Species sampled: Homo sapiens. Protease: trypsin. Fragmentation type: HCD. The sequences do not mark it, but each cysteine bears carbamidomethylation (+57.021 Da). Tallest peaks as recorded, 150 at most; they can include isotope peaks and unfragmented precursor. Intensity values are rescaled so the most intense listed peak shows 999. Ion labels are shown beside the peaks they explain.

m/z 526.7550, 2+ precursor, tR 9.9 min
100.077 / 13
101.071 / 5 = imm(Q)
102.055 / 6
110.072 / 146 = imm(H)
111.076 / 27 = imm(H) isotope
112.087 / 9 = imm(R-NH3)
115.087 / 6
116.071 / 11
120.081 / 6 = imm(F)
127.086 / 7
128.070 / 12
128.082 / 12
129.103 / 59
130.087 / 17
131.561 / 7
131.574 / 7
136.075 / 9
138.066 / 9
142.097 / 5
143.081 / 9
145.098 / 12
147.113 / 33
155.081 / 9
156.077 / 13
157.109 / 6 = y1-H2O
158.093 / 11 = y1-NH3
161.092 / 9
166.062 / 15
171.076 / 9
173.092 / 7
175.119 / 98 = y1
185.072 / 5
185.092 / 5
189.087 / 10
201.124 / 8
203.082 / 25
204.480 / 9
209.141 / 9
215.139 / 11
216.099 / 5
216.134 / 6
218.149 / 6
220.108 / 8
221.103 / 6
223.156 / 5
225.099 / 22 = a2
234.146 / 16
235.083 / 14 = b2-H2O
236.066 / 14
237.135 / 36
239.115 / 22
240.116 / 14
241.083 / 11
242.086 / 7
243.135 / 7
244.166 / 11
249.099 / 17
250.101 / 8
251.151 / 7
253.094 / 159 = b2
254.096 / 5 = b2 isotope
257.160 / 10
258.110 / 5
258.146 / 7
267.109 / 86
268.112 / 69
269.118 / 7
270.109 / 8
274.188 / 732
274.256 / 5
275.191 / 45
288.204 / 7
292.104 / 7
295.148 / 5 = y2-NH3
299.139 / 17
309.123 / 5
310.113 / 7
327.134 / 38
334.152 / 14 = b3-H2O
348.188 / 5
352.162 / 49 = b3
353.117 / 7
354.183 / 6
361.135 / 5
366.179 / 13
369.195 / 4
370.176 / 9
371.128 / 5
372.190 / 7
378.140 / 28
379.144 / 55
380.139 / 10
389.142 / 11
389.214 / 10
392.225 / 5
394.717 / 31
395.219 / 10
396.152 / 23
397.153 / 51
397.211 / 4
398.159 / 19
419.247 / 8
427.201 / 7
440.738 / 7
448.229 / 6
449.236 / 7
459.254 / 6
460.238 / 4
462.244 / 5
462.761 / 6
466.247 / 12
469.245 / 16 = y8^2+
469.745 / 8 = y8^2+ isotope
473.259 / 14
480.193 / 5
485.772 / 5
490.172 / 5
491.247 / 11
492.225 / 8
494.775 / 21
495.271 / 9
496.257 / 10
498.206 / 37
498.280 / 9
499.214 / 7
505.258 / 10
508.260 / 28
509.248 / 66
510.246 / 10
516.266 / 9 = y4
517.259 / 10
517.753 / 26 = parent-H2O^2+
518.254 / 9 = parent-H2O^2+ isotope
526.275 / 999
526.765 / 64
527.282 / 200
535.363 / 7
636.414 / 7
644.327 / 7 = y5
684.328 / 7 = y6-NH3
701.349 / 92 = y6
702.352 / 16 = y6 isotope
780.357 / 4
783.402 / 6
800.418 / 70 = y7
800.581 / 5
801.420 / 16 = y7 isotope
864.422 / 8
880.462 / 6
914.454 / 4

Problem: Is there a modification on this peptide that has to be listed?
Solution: The answer is no.

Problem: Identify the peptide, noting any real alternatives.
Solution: DHVGQGFHR
Match probability: 0.99

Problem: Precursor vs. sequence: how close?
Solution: Referenced to the computed m/z of 526.7547, the error is +0.6 ppm.

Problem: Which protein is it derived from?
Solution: Spermatogenesis-associated protein 20 (SPATA20, Q8TB22), residues 311 to 319.

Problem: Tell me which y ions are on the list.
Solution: y1, y4, y5, y6, y7 and y8.